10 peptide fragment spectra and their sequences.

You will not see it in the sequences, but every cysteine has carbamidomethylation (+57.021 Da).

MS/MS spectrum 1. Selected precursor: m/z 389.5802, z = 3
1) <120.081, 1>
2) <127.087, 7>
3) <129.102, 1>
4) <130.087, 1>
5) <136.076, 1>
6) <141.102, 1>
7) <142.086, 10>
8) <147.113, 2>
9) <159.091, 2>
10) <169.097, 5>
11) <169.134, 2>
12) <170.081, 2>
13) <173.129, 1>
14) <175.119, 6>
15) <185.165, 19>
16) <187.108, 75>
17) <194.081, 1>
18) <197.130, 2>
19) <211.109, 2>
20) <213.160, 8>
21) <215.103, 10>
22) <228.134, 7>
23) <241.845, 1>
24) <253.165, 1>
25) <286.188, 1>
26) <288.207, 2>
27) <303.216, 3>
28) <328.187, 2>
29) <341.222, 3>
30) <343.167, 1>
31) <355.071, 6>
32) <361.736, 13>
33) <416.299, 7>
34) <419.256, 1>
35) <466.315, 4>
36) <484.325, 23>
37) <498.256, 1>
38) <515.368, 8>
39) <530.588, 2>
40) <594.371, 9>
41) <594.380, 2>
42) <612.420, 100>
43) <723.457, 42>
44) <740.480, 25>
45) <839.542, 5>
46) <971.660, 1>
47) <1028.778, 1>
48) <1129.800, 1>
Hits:
* DVIVQPVIRK (confidence 0.99)
Molecular formula: C53H95N15O14 | Theoretical neutral mass: 1165.7183 Da | Protein: Dynein light intermediate chain (LOC113507896, A0A7E5X1S9) | Observed mass: 1165.719 Da | Order not shown by the fragments: D1-V2
Annotated peaks: y1 +K (147.11), y2 +R (303.22), y3 +I (416.30), y4 +V (515.37), y5 +P (612.42), y6 +Q (740.48), y7 +V (839.54), b2 +DV (215.10), b3 +I (328.19), y1-H2O (129.10), y1-NH3 (130.09), y2-NH3 (286.19), y6-NH3 (723.46), a2 (187.11), internal PV-CO (169.13), internal VI-CO (185.17), internal PV (197.13), internal VI (213.16), internal VQ (228.13), internal PVIR (466.32)

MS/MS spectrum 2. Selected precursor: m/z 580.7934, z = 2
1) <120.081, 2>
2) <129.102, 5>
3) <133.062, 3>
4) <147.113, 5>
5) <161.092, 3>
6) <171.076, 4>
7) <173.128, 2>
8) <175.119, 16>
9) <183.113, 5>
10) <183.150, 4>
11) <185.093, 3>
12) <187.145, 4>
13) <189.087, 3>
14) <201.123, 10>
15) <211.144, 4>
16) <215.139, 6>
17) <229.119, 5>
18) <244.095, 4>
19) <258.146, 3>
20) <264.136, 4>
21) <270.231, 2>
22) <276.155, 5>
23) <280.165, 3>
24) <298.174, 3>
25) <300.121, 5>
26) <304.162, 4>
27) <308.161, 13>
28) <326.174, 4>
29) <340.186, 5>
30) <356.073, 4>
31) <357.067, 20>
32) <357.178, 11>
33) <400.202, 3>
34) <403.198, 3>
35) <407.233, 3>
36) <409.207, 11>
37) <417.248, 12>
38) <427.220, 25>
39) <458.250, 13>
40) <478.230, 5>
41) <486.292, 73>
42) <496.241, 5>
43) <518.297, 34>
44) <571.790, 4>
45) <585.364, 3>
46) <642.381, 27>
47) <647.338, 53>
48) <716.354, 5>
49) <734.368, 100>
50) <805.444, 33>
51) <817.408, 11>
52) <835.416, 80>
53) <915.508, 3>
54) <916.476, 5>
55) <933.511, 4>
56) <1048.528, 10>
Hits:
* (pyro)-QTITSETIER (confidence 0.99)
Molecular formula: C48H81N13O20 | Theoretical neutral mass: 1159.5721 Da | Observed mass: 1159.572 Da | Order not shown by the fragments: Q1-I3
Annotated peaks: y1 +R (175.12), y2 +E (304.16), y3 +I (417.25), y4 +T (518.30), y5 +E (647.34), y6 +S (734.37), y7 +T (835.42), b3 +(pyro)-QTI (326.17), b4 +T (427.22), y6-H2O (716.35), y7-H2O (817.41), b3-H2O (308.16), b4-H2O (409.21), b5-H2O (496.24), a2 (185.09), a3 (298.17), prec-H2O^2 (571.79), internal TS-CO (161.09), internal TS-H2O (171.08), internal TI-CO (187.15), internal TS (189.09), internal TI (215.14)

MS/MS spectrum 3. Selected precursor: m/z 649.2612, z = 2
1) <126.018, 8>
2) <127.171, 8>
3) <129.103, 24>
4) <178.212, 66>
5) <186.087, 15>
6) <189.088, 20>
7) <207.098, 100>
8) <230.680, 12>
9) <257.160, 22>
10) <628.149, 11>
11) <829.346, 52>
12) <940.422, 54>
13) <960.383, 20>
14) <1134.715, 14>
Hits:
* GAGVSGGNNDMMTS (confidence 0.90)
Molecular formula: C48H80N16O22S2 | Theoretical neutral mass: 1296.5075 Da | Protein: Exportin-7-B isoform X1 (LOC113505558, A0A7E5WTJ2) | Observed mass: 1296.508 Da | Order not shown by the fragments: G1-G3, V4-D10, T13-S14
Annotated peaks: y2 +TS (207.10), b3 +GAG (186.09), b10 (829.35), b11 +M (960.38), y2-H2O (189.09)

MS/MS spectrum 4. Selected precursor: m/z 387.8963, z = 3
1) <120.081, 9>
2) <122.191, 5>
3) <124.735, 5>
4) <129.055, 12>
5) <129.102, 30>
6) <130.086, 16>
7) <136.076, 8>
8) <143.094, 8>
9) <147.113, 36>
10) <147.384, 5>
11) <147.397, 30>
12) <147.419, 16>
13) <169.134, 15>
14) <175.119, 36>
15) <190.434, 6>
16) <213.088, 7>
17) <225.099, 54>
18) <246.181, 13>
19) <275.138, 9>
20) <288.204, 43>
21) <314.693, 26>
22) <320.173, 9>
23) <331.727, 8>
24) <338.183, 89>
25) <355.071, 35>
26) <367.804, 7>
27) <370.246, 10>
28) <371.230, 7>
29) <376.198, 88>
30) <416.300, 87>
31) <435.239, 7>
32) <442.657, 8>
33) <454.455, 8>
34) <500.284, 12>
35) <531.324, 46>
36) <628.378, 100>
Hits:
* SHLPVPDLRK (confidence 0.99)
Molecular formula: C52H88N16O14 | Theoretical neutral mass: 1160.6666 Da | Observed mass: 1160.667 Da | Order not shown by the fragments: S1-H2, L8-R9
Annotated peaks: y1 +K (147.11), y3 +LR (416.30), y4 +D (531.32), y5 +P (628.38), y5^2 (314.69), b2 +SH (225.10), b3 +L (338.18), b4 +P (435.24), y1-H2O (129.10), y1-NH3 (130.09), b3-H2O (320.17), internal PD (213.09)

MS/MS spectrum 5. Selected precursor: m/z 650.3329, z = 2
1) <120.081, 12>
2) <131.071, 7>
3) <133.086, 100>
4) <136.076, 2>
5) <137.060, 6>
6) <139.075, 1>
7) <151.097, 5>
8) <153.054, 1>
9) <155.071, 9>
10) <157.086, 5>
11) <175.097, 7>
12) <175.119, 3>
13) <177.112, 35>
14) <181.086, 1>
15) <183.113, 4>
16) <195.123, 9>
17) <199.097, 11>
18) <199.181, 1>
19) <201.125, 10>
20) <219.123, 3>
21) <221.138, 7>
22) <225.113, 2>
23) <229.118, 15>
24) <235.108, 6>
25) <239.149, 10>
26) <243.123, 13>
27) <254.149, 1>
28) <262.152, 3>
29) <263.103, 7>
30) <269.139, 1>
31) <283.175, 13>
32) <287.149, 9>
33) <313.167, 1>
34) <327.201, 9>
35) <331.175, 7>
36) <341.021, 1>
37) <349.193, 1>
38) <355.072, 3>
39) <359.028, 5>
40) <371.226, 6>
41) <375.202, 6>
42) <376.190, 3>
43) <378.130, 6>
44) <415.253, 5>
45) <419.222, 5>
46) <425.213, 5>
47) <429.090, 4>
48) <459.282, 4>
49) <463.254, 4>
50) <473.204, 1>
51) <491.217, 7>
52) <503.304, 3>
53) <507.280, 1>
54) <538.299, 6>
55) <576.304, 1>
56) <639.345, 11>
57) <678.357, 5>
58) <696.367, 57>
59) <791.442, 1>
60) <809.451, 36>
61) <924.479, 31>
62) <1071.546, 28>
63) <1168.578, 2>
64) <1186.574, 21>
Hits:
* LDFDLGTLYSR (confidence 0.99)
Molecular formula: C59H90N14O19 | Theoretical neutral mass: 1298.6507 Da | Protein: Uncharacterized protein LOC113496731 (LOC113496731, A0A7E5VU32) | Observed mass: 1298.651 Da | Order not shown by the fragments: none
Annotated peaks: y1 +R (175.12), y2 +S (262.15), y3 +Y (425.21), y4 +L (538.30), y5 +T (639.35), y6 +G (696.37), y7 +L (809.45), y8 +D (924.48), y9 +F (1071.55), y10 +D (1186.57), b2 +LD (229.12), b3 +F (376.19), b4 +D (491.22), y6-H2O (678.36), y7-H2O (791.44), b4-H2O (473.20), a2 (201.13), internal DF-CO (235.11), internal DF (263.10), internal DFD (378.13), immonium F (120.08), immonium Y (136.08)

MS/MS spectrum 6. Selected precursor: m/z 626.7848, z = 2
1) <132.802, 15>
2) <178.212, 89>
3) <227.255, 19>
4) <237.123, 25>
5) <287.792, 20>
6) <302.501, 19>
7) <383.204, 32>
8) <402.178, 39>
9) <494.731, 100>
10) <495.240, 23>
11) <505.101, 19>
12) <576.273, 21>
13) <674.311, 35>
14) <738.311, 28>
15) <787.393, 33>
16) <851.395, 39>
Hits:
* TYHIM(ox)SEAER (confidence 0.90)
Molecular formula: C52H81N15O19S | Theoretical neutral mass: 1251.5554 Da | Observed mass: 1251.555 Da | Order not shown by the fragments: T1-Y2, M5-R10
Annotated peaks: y6 (738.31), y7 +I (851.40), y8^2 +H (494.73), b3 +TYH (402.18), y6-CH4SO (674.31), y7-CH4SO (787.39), a2 (237.12)

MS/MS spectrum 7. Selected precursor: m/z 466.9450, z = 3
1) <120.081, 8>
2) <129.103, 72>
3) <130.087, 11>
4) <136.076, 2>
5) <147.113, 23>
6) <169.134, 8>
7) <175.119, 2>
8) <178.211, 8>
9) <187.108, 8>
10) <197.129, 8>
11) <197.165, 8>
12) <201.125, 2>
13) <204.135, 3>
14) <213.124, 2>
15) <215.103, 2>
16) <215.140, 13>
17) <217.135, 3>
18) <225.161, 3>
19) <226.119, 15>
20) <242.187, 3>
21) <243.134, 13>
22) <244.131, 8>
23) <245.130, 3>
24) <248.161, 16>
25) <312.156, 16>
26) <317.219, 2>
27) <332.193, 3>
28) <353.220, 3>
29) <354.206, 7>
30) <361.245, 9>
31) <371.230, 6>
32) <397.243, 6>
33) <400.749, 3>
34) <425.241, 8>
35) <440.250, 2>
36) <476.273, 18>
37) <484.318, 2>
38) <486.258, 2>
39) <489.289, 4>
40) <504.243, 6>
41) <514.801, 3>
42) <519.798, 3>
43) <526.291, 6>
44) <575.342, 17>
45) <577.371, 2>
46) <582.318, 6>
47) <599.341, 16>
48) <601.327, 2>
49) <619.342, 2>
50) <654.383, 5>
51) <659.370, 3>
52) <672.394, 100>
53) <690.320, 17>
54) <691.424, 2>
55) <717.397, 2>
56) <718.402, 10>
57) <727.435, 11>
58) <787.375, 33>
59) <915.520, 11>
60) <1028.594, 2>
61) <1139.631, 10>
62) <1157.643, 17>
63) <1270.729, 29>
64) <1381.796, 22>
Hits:
* KLELDKPVDLTK (confidence 0.99)
Molecular formula: C63H111N15O20 | Theoretical neutral mass: 1397.8130 Da | Protein: Fatty-acid amide hydrolase 2-B (LOC113492604, A0A7E5VCC2) | Observed mass: 1397.813 Da | Order not shown by the fragments: none
Annotated peaks: y1 +K (147.11), y2 +T (248.16), y3 +L (361.25), y4 +D (476.27), y5 +V (575.34), y6 +P (672.39), y7^2 +K (400.75), y8 +D (915.52), y9 +L (1028.59), y9^2 (514.80), y10 +E (1157.64), y11 +L (1270.73), b2 +KL (242.19), b3 +E (371.23), b4 +L (484.32), b5 +D (599.34), b6 +K (727.44), b9^2 +PVD (519.80), y1-H2O (129.10), y1-NH3 (130.09), y6-H2O (654.38), y10-H2O (1139.63), b2-NH3 (225.16), b3-H2O (353.22), b3-NH3 (354.21), b5-NH3 (582.32), internal PV-CO (169.13), internal VD-CO (187.11), internal PV (197.13), internal VD (215.10), internal LT (215.14), internal LE (243.13), internal DK (244.13), internal PVD (312.16), internal PVDL (425.24), internal DKPV (440.25), internal ELDK (486.26), internal PVDLT (526.29)

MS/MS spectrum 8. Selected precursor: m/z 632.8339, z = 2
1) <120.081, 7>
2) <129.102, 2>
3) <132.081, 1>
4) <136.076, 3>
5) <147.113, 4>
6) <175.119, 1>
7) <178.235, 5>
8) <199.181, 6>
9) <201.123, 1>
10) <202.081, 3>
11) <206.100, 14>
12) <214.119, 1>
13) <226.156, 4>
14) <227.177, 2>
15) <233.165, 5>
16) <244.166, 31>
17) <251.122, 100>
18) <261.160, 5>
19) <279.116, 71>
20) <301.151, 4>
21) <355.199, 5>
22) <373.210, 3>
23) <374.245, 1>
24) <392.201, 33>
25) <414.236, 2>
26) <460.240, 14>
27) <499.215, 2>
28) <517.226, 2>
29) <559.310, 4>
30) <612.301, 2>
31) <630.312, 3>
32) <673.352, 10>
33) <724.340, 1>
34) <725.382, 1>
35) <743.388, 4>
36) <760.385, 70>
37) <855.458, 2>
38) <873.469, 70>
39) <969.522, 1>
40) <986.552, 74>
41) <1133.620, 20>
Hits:
* MFLLSNVSEPK (confidence 0.99)
Molecular formula: C57H93N13O17S | Theoretical neutral mass: 1263.6533 Da | Protein: Vacuolar protein sorting-associated protein 16 homolog (LOC113505783, A0A7E5WW71) | Observed mass: 1263.653 Da | Order not shown by the fragments: none
Annotated peaks: y1 +K (147.11), y2 +P (244.17), y3 +E (373.21), y4 +S (460.24), y5 +V (559.31), y6 +N (673.35), y7 +S (760.39), y8 +L (873.47), y9 +L (986.55), y10 +F (1133.62), b2 +MF (279.12), b3 +L (392.20), y1-H2O (129.10), y2-H2O (226.16), y3-H2O (355.20), y8-H2O (855.46), y9-NH3 (969.52), a2 (251.12), internal LL-CO (199.18), internal LS (201.12), internal SN (202.08), internal NV (214.12), internal LL (227.18), internal FL-CO (233.17), internal FL (261.16), internal SNV (301.15), internal FLL (374.25), internal LSNV (414.24), immonium F (120.08)

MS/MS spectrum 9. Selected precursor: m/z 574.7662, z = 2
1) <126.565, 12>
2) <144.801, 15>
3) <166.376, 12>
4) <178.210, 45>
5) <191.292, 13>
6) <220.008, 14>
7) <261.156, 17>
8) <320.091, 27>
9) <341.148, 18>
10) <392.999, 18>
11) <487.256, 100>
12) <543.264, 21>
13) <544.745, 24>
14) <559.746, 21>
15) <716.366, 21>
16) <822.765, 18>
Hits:
* M(ox)GDITQPENK (confidence 0.90)
Molecular formula: C46H77N13O19S | Theoretical neutral mass: 1147.5179 Da | Protein: Succinyl-CoA:3-ketoacid-coenzyme A transferase (LOC113502260, A0A7E5WHC6) | Observed mass: 1147.518 Da | Order not shown by the fragments: M1-D3, T5-Q6, P7-E8, N9-K10
Annotated peaks: y2 +NK (261.16), y4 +PE (487.26), y6 +TQ (716.37), b3 +M(ox)GD (320.09), internal PEN (341.15)

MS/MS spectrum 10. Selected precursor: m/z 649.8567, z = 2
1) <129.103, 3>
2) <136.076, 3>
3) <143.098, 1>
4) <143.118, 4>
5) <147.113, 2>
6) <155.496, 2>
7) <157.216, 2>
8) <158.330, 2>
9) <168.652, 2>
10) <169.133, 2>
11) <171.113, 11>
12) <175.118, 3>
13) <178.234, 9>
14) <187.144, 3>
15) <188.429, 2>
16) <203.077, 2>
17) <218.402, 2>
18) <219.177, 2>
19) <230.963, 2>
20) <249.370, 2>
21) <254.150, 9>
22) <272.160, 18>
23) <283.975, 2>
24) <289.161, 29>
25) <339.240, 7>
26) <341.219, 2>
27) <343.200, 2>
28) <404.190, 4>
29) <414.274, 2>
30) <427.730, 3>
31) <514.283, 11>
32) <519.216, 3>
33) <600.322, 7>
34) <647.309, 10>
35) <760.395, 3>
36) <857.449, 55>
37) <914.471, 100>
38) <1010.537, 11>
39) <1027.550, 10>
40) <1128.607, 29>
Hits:
* VATIGPIKDDNR (confidence 0.99)
Molecular formula: C55H95N17O19 | Theoretical neutral mass: 1297.6990 Da | Observed mass: 1297.699 Da | Order not shown by the fragments: none
Annotated peaks: y1 +R (175.12), y2 +N (289.16), y3 +D (404.19), y4 +D (519.22), y5 +K (647.31), y6 +I (760.40), y7 +P (857.45), y8 +G (914.47), y9 +I (1027.55), y9^2 (514.28), y10 +T (1128.61), y11^2 +A (600.32), b2 +VA (171.11), b3 +T (272.16), b3-H2O (254.15), a2 (143.12), internal PIK (339.24), internal ATIG (343.20)

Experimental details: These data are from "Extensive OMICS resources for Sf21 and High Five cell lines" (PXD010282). The study covers Spodoptera frugiperda and Trichoplusia ni. Peptides were generated by digestion with trypsin. These are deconvoluted peaks, so an ion of higher charge, the precursor included, can appear at its 1+ m/z.